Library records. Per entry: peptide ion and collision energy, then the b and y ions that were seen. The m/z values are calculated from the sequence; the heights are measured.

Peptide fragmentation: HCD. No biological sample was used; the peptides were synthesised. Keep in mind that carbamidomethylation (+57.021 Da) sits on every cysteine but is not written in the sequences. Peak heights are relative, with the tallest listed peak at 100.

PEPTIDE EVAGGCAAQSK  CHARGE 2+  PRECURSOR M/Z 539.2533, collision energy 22
229.118	45	b(2)
234.145	15	y(2)
300.155	9	b(3)
362.203	11	y(3)
389.679	11	y(8)++
425.198	100	y(9)++
433.241	10	y(4)
504.278	31	y(5)
664.308	14	y(6)
721.330	33	y(7)
778.351	58	y(8)
849.388	88	y(9)

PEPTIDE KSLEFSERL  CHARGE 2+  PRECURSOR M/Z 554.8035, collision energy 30
132.102	1	y(1)
216.134	12	b(2)
288.203	7	y(2)
329.218	5	b(3)
417.246	2	y(3)
458.261	5	b(4)
489.256	10	b(8)++
504.278	16	y(4)
605.329	2	b(5)
651.346	42	y(5)
692.361	1	b(6)
780.389	38	y(6)
821.404	2	b(7)
893.473	50	y(7)
980.505	100	y(8)

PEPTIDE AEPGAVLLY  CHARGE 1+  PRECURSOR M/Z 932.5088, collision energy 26
182.081	1	y(1)
201.087	1	b(2)
295.165	5	y(2)
298.140	1	b(3)
355.161	2	b(4)
426.198	18	b(5)
507.318	3	y(4)
525.267	62	b(6)
578.355	1	y(5)
635.376	1	y(6)
638.351	81	b(7)
732.429	100	y(7)
751.435	77	b(8)
861.472	1	y(8)

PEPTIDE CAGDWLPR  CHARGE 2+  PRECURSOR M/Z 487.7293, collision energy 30
175.119	8	y(1)
232.075	25	b(2)
272.172	41	y(2)
286.171	1	y(4)++
289.096	8	b(3)
385.256	19	y(3)
404.123	8	b(4)
571.335	55	y(4)
590.203	2	b(5)
686.362	13	y(5)
703.287	1	b(6)
743.383	100	y(6)
814.421	26	y(7)

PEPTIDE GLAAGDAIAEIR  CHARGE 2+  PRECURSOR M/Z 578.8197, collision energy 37
171.113	100	b(2)
175.119	22	y(1)
242.150	66	b(3)
288.203	45	y(2)
313.187	4	b(4)
370.208	1	b(5)
417.246	8	y(3)
485.235	1	b(6)
488.283	41	y(4)
556.273	1	b(7)
601.367	27	y(5)
672.404	61	y(6)
787.431	19	y(7)
844.452	82	y(8)
915.489	49	y(9)
986.527	34	y(10)

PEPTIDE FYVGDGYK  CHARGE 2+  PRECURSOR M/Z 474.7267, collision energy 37
147.113	52	y(1)
310.176	32	y(2)
311.139	25	b(2)
367.198	96	y(3)
401.193	2	y(7)++
482.225	20	y(4)
539.246	86	y(5)
582.256	1	b(5)
638.314	100	y(6)
801.378	23	y(7)

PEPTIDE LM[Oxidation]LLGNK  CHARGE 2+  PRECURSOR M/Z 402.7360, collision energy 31
147.113	18	y(1)
261.127	46	b(2)
261.156	11	y(2)
318.177	43	y(3)
346.194	5	y(6)++
374.211	22	b(3)
431.261	39	y(4)
544.345	100	y(5)
691.381	41	y(6)

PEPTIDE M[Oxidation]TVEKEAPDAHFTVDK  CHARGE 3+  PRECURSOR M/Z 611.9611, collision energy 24
147.113	20	y(1)
181.108	1	y(3)++
249.090	19	b(2)
262.140	8	y(2)
348.159	8	b(3)
361.208	2	y(3)
367.673	2	b(6)++
373.695	17	y(6)++
403.192	5	b(7)++
409.214	100	y(7)++
451.718	2	b(8)++
462.256	7	y(4)
477.201	7	b(4)
509.232	3	b(9)++
515.254	37	y(9)++
544.750	4	b(10)++
550.772	29	y(10)++
605.296	2	b(5)
609.324	23	y(5)
613.280	20	b(11)++
615.293	8	y(11)++
679.341	15	y(12)++
686.814	7	b(12)++
734.339	10	b(6)
737.338	5	b(13)++
743.862	20	y(13)++
746.383	7	y(6)
786.872	4	b(14)++
793.396	23	y(14)++
805.376	13	b(7)
817.420	4	y(7)
843.920	8	y(15)++
844.385	30	b(15)++
932.447	3	y(8)
1017.456	20	b(9)
1029.500	8	y(9)
1088.493	5	b(10)
1100.537	2	y(10)
1229.580	1	y(11)

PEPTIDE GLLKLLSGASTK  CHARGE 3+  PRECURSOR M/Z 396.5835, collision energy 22
147.113	3	y(1)
168.100	1	y(3)++
171.113	17	b(2)
203.618	2	y(4)++
232.129	3	y(5)++
248.160	3	y(2)
263.192	1	b(5)++
275.645	18	y(6)++
284.197	3	b(3)
319.734	1	b(6)++
332.187	1	y(7)++
335.193	13	y(3)
363.250	2	b(7)++
388.729	1	y(8)++
391.760	1	b(8)++
406.230	10	y(4)
412.292	4	b(4)
452.777	22	y(9)++
463.251	33	y(5)
509.319	100	y(10)++
525.376	22	b(5)
550.283	42	y(6)
565.861	1	y(11)++
638.460	13	b(6)
663.367	8	y(7)
725.492	2	b(7)
776.451	20	y(8)
782.513	2	b(8)
853.551	1	b(9)
904.546	1	y(9)

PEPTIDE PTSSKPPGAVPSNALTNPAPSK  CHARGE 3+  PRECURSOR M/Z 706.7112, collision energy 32
147.113	23	y(1)
199.108	35	b(2)
234.145	17	y(2)
286.140	7	b(3)
331.198	99	y(3)
373.172	6	b(4)
402.235	6	y(4)
412.219	27	b(9)++
461.753	43	b(10)++
499.287	55	y(5)
501.267	28	b(5)
598.320	10	b(6)
598.817	71	y(12)++
613.330	27	y(6)
646.336	13	b(14)++
714.378	50	y(7)
809.433	37	y(17)++
810.423	10	b(17)++
823.431	48	b(9)
827.462	38	y(8)
898.499	23	y(9)
922.499	100	b(10)
960.513	7	y(20)++
1012.542	29	y(10)
1099.574	33	y(11)
1196.627	77	y(12)